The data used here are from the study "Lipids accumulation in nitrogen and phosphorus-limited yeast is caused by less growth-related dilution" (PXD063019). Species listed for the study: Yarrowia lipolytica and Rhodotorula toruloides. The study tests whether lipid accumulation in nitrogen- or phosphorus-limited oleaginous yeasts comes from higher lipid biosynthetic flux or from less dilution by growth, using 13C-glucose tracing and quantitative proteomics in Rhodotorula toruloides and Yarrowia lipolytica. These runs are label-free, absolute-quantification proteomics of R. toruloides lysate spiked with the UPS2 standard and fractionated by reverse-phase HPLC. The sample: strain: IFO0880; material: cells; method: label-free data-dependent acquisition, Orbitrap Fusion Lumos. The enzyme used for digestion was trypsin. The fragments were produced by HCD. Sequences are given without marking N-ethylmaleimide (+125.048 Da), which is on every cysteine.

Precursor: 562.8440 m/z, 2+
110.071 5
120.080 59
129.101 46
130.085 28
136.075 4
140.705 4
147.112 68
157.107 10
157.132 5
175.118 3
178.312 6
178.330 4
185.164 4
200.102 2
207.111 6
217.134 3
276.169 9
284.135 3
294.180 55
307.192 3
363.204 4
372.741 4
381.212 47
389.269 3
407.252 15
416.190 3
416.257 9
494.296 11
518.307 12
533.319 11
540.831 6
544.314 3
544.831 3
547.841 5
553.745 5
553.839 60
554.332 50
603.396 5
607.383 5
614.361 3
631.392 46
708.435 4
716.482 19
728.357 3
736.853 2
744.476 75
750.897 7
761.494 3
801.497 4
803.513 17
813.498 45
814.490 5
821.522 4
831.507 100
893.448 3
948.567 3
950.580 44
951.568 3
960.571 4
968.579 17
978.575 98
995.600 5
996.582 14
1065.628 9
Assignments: y1 147.112; y2 294.180; y3 381.212; y4 494.296; y5 607.383; y8 968.579; b4 518.307; b5 631.392; b6 744.476; b6++ 372.741; b7 831.507; b7++ 416.257; b8 978.575; y1-H2O 129.101; y1-NH3 130.085; y2-H2O 276.169; y3-H2O 363.204; b5-NH3 614.361; b5-H2O++ 307.192; b7-H2O 813.498; b7-H2O++ 407.252; b8-H2O 960.571; a3 389.269; a5 603.396; a6 716.482; a7 803.513; a8 950.580; parent-H2O++ 553.839; parent-NH3++ 554.332; imm(F) 120.080
Interpretation: RFITLLSFK (confidence 99%)
Modified residues: none; Formula: C55H89N13O12; Calculated mass: 1123.6754 Da; Bond coverage: 6 of 8; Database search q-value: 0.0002